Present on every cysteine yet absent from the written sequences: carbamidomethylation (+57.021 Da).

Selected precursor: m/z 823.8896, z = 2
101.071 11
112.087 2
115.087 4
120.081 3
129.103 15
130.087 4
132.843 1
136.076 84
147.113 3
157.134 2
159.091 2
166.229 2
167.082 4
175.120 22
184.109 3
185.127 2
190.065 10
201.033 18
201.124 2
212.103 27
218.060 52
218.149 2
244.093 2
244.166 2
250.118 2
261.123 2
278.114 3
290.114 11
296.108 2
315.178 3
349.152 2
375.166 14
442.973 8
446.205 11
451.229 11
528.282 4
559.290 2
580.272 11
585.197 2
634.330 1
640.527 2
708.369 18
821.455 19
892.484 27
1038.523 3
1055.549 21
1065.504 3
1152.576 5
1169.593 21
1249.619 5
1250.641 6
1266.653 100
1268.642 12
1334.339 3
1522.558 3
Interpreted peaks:
* 1266.65 = y10
* 136.08 = immonium Y
* 218.06 = b2
* 212.10 = int PN
* 892.48 = y7
* 175.12 = y1
* 1169.59 = y9
* 1055.55 = y8
* 821.46 = y6
* 708.37 = y5
* 375.17 = int YPN
* 451.23 = y3
* 580.27 = y4
* 446.21 = int PNYA
* 190.07 = a2
* 1152.58 = y9-NH3
* 1249.62 = y10-NH3
* 528.28 = y8 2+
* 278.11 = int NY
* 120.08 = immonium F
* 1038.52 = y8-NH3
* 184.11 = int PN-CO
* 559.29 = int PNYAL
* 157.13 = int AL-CO
* 185.13 = int AL
* 349.15 = int NYA
* 112.09 = immonium R-NH3
* 250.12 = int NY-CO
* 261.12 = int YP
Interpretation: GCYPNYALKEFER, probability 0.99
Monoisotopic mass: 1645.7559 Da
Mass error: +5.3 ppm
Explained intensity: 80%
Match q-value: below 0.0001
Stretches of unproven order: G1-C2, F11-E12

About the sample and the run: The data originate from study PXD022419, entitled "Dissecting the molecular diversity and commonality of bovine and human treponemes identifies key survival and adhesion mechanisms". Cleavage enzyme: trypsin. Measured on Q Exactive.